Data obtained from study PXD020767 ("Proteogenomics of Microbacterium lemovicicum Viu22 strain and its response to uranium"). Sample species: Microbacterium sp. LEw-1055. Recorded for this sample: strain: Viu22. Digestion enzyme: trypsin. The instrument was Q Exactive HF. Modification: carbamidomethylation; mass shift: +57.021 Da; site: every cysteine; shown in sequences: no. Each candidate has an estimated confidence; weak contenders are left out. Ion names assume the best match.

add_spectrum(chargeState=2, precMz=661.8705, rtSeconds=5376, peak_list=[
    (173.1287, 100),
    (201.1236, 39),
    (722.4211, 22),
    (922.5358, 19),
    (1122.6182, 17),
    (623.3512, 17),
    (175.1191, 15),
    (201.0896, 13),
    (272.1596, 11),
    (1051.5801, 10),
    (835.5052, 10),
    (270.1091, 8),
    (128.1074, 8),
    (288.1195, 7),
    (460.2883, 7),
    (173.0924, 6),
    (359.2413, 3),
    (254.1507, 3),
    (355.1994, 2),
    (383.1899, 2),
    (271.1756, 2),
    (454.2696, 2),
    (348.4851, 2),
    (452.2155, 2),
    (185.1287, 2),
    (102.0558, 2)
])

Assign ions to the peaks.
[(173.1287, "a2"), (201.1236, "b2"), (722.4211, "y6"), (922.5358, "y8"), (1122.6182, "y10"), (623.3512, "y5"), (175.1191, "y1"), (272.1596, "b3"), (1051.5801, "y9"), (835.5052, "y7"), (270.1091, "int. AES-H2O"), (288.1195, "int. AES"), (460.2883, "y4"), (173.0924, "int. TA"), (359.2413, "y3"), (254.1507, "b3-H2O"), (383.1899, "b4-H2O"), (271.1756, "y2-NH3"), (185.1287, "int. IA"), (102.0558, "imm(E)")]

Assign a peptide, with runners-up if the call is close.
SIAESIVYTALR (prob. 0.99)

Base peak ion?
The peak at m/z 173.1287 is a2: the first 2 residues (SI), charge 1+, minus CO.

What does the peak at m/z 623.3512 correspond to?
m/z 623.3512 represents y5, namely the last 5 residues (YTALR), charge 1+.

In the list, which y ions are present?
y1, y3, y4, y5, y6, y7, y8, y9 and y10.

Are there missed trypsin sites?
Zero.